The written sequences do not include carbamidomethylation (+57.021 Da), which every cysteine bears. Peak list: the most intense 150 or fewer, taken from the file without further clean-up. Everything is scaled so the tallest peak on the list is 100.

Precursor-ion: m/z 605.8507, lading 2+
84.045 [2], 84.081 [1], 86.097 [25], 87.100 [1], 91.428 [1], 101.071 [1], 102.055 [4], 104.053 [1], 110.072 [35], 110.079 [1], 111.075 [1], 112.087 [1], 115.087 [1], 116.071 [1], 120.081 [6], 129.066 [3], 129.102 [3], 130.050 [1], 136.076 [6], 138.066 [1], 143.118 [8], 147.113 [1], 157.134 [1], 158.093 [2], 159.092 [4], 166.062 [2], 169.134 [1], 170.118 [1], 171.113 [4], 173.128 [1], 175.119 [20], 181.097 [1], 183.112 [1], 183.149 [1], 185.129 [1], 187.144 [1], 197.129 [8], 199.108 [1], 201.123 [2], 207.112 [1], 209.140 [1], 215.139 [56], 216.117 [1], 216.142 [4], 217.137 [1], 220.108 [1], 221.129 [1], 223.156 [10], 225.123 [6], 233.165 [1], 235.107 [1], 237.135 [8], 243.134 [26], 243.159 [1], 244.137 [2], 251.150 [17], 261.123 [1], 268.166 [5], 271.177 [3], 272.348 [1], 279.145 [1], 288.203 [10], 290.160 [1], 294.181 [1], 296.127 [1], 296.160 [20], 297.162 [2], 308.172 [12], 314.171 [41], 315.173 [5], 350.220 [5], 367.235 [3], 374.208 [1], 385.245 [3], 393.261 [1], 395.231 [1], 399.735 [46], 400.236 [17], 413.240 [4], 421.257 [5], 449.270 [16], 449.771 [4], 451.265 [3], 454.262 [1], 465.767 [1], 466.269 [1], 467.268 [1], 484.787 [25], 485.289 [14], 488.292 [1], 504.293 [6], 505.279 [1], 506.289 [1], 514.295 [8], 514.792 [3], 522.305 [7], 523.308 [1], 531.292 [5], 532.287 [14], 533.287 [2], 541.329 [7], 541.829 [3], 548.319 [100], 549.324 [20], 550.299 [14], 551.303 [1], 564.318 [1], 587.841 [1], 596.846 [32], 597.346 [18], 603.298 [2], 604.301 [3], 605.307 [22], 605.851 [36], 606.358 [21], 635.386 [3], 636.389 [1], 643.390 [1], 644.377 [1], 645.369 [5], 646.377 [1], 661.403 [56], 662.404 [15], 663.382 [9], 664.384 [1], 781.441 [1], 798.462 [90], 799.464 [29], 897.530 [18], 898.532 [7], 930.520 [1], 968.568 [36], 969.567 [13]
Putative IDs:
1) EIAVHLPYLR	99%
PTMs: none
Formula: C57H91N15O14
Calculated mass: 1209.6870 Da
Precursor mass error: -0.1 ppm
Share of listed intensity explained: 89%
Bonds covered: 9 of 9
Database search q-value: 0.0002
Order not fixed by the main ion series: none
Fragment ions:
mz,ion
175.12,y1
288.20,y2
451.27,y3
548.32,y4
661.40,y5
798.46,y6
399.74,y6++
897.53,y7
449.27,y7++
968.57,y8
484.79,y8++
541.33,y9++
243.13,b2
314.17,b3
413.24,b4
550.30,b5
663.38,b6
158.09,y1-NH3
271.18,y2-NH3
531.29,y4-NH3
644.38,y5-NH3
781.44,y6-NH3
225.12,b2-H2O
296.16,b3-H2O
395.23,b4-H2O
532.29,b5-H2O
645.37,b6-H2O
102.06,a1
215.14,a2
385.25,a4
522.31,a5
635.39,a6
596.85,precursor-H2O++
605.85,precursor++
143.12,internal AV-CO
157.13,internal IA-CO
171.11,internal AV
185.13,internal IA
209.14,internal VH-CO
223.16,internal HL-CO
237.14,internal VH
251.15,internal HL
261.12,internal PY
308.17,internal AVH
350.22,internal VHL
374.21,internal LPY
421.26,internal IAVH
84.05,Imm-E-H2O
86.10,Imm-L/I
110.07,Imm-H
112.09,Imm-R-NH3
136.08,Imm-Y
87.10,Imm-L/I 13C
111.08,Imm-H 13C
216.14,a2 13C
244.14,b2 13C
297.16,b3-H2O 13C
315.17,b3 13C
400.24,y6++ 13C
449.77,y7++ 13C
485.29,y8++ 13C
523.31,a5 13C
533.29,b5-H2O 13C
541.83,y9++ 13C
549.32,y4 13C
551.30,b5 13C
597.35,precursor-H2O++ 13C
606.36,precursor++ 13C
636.39,a6 13C
646.38,b6-H2O 13C
662.40,y5 13C
664.38,b6 13C
799.46,y6 13C
898.53,y7 13C
969.57,y8 13C

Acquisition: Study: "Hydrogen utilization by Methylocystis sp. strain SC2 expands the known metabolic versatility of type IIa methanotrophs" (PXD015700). Organism(s): Methylocystis hydrogenophila. Sample details: strain: SC2; material: cells. The proteins had been digested by trypsin. MS used: Q Exactive.